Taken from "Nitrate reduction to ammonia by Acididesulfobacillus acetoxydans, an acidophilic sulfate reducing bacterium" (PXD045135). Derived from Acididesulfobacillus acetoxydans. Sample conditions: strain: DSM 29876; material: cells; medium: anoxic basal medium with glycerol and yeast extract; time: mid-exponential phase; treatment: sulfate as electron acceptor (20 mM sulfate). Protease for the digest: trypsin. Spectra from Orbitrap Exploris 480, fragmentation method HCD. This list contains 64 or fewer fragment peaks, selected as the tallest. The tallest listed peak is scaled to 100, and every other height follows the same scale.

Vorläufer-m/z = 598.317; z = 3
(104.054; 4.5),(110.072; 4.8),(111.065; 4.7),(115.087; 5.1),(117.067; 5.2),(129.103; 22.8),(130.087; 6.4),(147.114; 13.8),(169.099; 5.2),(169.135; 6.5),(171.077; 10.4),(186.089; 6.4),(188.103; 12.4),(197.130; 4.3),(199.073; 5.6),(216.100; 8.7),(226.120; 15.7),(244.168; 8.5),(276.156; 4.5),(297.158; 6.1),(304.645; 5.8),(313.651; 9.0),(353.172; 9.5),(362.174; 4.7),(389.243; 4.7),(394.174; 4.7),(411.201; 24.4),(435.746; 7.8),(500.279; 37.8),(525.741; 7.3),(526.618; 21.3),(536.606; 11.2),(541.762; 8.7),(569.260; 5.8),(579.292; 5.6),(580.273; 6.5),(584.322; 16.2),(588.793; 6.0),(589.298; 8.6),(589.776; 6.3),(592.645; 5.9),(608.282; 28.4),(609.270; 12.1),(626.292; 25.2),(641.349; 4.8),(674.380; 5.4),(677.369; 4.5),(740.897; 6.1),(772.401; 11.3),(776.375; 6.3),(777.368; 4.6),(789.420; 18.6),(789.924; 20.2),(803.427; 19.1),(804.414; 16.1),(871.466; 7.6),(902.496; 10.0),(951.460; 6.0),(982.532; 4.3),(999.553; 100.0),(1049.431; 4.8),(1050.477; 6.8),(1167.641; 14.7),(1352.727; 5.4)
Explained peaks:
129.10 y1-H2O
130.09 y1-NH3
147.11 y1
169.10 PA internal
169.14 PV-CO internal
186.09 AN internal
188.10 a2
197.13 PV internal
199.07 b2-NH3
216.10 b2
226.12 PQ internal
276.16 y2
297.16 PQA internal
411.20 PQAN internal
500.28 y8^2+
526.62 y14^3+
579.29 PQANPA internal
584.32 y10^2+
592.65 parent-NH3^3+
608.28 b6-H2O
609.27 b6-NH3
626.29 b6
641.35 y11^2+
674.38 y5
740.90 y13^2+
776.38 b8-H2O
777.37 b8-NH3
789.42 y14^2+
789.92 y14^2+ isotope
803.43 y6
902.50 y7
982.53 y8-NH3
999.55 y8
1167.64 y10
1352.73 y12
ID: QSPQANPAPVEEIREK
Conf.: 0.99
Competing matches: none
Modifications: none; Molecular formula: C76H125N23O27; Monoisotopic mass: 1791.9115 Da; Matched intensity: 71%; Backbone bonds with an ion: 11 of 15; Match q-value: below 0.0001; Taxon: Acididesulfobacillus acetoxydans